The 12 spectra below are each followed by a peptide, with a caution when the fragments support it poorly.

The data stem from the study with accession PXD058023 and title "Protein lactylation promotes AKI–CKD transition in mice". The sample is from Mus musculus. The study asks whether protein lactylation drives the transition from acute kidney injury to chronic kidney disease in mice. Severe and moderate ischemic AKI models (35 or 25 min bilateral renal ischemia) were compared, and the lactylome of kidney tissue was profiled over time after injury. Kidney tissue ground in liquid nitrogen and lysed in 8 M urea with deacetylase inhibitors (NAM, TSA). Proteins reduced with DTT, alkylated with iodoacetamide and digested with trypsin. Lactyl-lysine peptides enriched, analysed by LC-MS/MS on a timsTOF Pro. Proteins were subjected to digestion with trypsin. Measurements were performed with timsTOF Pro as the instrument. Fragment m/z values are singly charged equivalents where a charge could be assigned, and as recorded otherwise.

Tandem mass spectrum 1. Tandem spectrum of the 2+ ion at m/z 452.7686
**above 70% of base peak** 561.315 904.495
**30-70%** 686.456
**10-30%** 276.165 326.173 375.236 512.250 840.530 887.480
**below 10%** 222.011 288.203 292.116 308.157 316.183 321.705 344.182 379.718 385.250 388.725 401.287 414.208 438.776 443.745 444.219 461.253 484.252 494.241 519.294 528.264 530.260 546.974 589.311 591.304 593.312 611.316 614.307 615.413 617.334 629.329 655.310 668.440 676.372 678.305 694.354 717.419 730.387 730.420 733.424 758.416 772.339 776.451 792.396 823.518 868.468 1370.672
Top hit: AM[Oxidation]AK[hydroxyisobutyryl]LLR (0.40); else anything else (0.60)
Neutral mass: 903.523 Da
What each peak is: y2 (288.203), y3 (401.287), y4 (615.413), y5 (686.456), b5 (617.334), b6 (730.420)

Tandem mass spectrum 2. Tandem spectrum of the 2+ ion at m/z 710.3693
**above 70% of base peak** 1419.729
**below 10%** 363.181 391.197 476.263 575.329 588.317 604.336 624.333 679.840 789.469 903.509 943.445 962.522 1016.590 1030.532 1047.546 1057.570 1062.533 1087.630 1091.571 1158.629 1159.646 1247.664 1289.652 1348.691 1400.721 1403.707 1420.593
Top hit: TAC[Carbamidomethyl]AINK[hydroxyisobutyryl]VLMGR (0.40); else anything else (0.60)
Neutral mass: 1418.724 Da
What each peak is: y3 (363.181), y4 (476.263), y5 (575.329), y6 (789.469), y7 (903.509), y8 (1016.590), y9 (1087.630), y10 (1247.664), y10(2+) (624.333), b9 (1057.570)

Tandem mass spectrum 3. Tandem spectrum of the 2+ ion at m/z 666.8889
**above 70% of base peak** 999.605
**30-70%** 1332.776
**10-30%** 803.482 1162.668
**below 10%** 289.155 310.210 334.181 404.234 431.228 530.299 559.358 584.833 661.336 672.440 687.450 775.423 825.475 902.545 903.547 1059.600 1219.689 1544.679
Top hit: IGYPVMIK[hydroxyisobutyryl]AVR (0.90)
Theoretical neutral mass: 1331.7635 Da
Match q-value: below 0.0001
Species: Mus musculus
Neutral mass: 1331.763 Da
Order taken from the database: K8-A9, V10-R11
What each peak is: y4 (559.358), y5 (672.440), y6 (803.482), y7 (902.545), y8 (999.605), y9 (1162.668), y10 (1219.689), b3 (334.181), b4 (431.228), b5 (530.299), b6 (661.336), b9 (1059.600), prec (1332.776)

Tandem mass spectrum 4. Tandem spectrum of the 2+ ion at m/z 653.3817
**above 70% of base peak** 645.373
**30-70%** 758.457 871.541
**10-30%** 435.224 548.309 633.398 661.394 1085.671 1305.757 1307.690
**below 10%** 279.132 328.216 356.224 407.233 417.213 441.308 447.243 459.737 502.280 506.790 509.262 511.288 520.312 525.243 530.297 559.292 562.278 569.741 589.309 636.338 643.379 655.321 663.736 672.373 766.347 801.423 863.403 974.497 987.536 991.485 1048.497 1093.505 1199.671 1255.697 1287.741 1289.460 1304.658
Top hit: GYK[hydroxyisobutyryl]LLPPYLR (0.90)
Theoretical neutral mass: 1304.7493 Da
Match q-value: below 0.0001
Species: Mus musculus
Neutral mass: 1304.749 Da
Order taken from the database: G1-Y2, P6-R10
What each peak is: y5 (645.373), y7 (871.541), y8 (1085.671), b3 (435.224), b4 (548.309), b5 (661.394), b3-18 (417.213), b4-18 (530.297), b5-18 (643.379), a3 (407.233), a4 (520.312), a5 (633.398), prec (1305.757), int(K[hydroxyisobutyryl]LL) (441.308)

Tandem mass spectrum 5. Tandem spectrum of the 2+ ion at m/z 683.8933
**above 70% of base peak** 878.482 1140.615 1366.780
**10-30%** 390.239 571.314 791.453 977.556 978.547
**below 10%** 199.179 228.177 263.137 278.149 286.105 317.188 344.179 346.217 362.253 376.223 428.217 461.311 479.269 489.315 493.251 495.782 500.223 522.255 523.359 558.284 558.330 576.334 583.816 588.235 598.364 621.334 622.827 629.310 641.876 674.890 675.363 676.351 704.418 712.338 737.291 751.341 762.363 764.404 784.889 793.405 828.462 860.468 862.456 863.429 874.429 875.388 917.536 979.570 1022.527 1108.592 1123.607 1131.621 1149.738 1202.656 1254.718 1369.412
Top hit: ILYVSSETIK[hydroxyisobutyryl]K (0.75); else ILYVSSETIKK[hydroxyisobutyryl] (0.10)
The doubt is over which residue is modified.
Species: Mus musculus
Neutral mass: 1365.772 Da
What each peak is (best match): y5 (704.418), y6 (791.453), y7 (878.482), y8 (977.556), y9 (1140.615), b3 (390.239), b4 (489.315), b5 (576.334), y7-18 (860.468), b5-18 (558.330), b10-18 (1202.656), a2 (199.179), a4 (461.311), prec-18(2+) (674.890), prec (1366.780), int(YV) (263.137), int(ETI) (344.179), int(LYV) (376.223)

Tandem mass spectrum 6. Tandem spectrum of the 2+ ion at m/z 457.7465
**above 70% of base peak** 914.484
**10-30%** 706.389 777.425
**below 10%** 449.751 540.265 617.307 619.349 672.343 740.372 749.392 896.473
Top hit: HASLMK[Lactyl]R (0.75); else anything else (0.25)
Neutral mass: 913.478 Da
What each peak is: y5 (706.389), y6 (777.425), b6 (740.372), prec (914.484)

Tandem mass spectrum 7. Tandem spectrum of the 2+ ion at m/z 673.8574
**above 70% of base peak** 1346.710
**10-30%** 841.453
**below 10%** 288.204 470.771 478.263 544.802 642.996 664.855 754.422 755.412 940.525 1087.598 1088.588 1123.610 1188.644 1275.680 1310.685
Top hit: ASTFVSHEK[Lactyl]LR (0.80); else anything else (0.20)
Neutral mass: 1345.700 Da
What each peak is: y2 (288.204), y5 (754.422), y6 (841.453), y7 (940.525), y7(2+) (470.771), y8 (1087.598), y9 (1188.644), y10 (1275.680), prec-18(2+) (664.855), prec (1346.710)

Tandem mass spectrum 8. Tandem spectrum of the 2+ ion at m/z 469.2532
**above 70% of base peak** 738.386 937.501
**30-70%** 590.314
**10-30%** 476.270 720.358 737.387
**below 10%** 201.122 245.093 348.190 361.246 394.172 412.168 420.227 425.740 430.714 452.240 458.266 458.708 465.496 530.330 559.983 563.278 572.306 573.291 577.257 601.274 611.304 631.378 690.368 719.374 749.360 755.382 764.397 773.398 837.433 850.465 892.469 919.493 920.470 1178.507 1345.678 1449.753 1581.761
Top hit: SLFNDK[hydroxyisobutyryl]K (0.85); else anything else (0.15)
Theoretical neutral mass: 936.4916 Da
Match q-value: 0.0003
Neutral mass: 936.492 Da
Order taken from the database: K6-K7
What each peak is: y2 (361.246), y3 (476.270), y4 (590.314), y5 (737.387), y6 (850.465), y6(2+) (425.740), b2 (201.122), b3 (348.190), b5 (577.257), y3-18 (458.266), y4-18 (572.306), y4-17 (573.291), y5-18 (719.374), y5-17 (720.358), b6-18 (773.398), prec (937.501)

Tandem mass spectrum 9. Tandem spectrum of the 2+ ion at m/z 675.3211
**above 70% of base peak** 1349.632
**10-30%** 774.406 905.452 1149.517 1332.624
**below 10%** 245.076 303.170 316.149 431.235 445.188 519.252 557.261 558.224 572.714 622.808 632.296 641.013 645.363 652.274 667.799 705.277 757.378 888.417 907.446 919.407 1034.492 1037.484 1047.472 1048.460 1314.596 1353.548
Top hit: SLDEMEK[hydroxyisobutyryl]QQR (0.90)
Theoretical neutral mass: 1348.6293 Da
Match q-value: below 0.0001
Species: Mus musculus
Neutral mass: 1348.628 Da
Order taken from the database: S1-L2, Q9-R10
What each peak is: y3 (431.235), y4 (645.363), y5 (774.406), y6 (905.452), y7 (1034.492), y8 (1149.517), b3 (316.149), b4 (445.188), b6 (705.277), b7 (919.407), b8 (1047.472), y5-17 (757.378), y6-17 (888.417), y9-18(2+) (622.808), b5-18 (558.224), prec (1349.632), int(DE) (245.076)

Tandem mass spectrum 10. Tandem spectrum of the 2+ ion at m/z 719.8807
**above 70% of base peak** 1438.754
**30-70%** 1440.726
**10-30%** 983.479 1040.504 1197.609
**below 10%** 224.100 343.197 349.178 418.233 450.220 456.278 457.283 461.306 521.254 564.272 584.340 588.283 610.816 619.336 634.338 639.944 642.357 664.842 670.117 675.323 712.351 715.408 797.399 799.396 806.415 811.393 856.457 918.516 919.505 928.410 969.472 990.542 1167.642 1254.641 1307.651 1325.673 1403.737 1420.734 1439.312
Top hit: LQK[hydroxyisobutyryl]WYLATSDK (0.90)
Theoretical neutral mass: 1437.7504 Da
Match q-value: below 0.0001
Species: Mus musculus
Neutral mass: 1437.747 Da
Order taken from the database: T8-K11
What each peak is: y4 (450.220), y5 (521.254), y6 (634.338), y7 (797.399), y8 (983.479), y9 (1197.609), y10 (1325.673), b3 (456.278), b4 (642.357), y10-18 (1307.651), prec (1438.754)

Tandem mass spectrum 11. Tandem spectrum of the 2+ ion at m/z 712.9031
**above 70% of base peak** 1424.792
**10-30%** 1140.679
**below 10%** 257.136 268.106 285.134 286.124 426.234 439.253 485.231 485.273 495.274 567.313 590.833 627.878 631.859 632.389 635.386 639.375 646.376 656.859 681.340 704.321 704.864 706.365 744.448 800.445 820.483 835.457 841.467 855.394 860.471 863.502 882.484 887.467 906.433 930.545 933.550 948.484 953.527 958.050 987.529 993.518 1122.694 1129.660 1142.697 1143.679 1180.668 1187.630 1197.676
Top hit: FHPLWLIK[hydroxyisobutyryl]ER (0.35); else anything else (0.65)
Neutral mass: 1423.792 Da
What each peak is: y5 (744.448), y6 (930.545), y8 (1140.679), y9(2+) (639.375), b2 (285.134), b4 (495.274), b5 (681.340), a2 (257.136)

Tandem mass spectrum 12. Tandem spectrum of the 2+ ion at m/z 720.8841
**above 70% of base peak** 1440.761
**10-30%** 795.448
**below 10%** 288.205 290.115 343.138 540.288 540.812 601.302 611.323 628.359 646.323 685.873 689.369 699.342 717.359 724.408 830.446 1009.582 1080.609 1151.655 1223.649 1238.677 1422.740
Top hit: AMSAAK[hydroxyisobutyryl]AIADHIR (0.90)
Theoretical neutral mass: 1439.7555 Da
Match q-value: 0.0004
Species: Mus musculus
Neutral mass: 1439.754 Da
Order taken from the database: A1-M2, D10-H11, I12-R13
What each peak is: y2 (288.205), y4 (540.288), y5 (611.323), y6 (724.408), y7 (795.448), y8 (1009.582), y9 (1080.609), y9(2+) (540.812), y10 (1151.655), y11 (1238.677), b3 (290.115), b6 (646.323), b7 (717.359), b8 (830.446), b4-18 (343.138), b7-18 (699.342), a7 (689.369), prec (1440.761)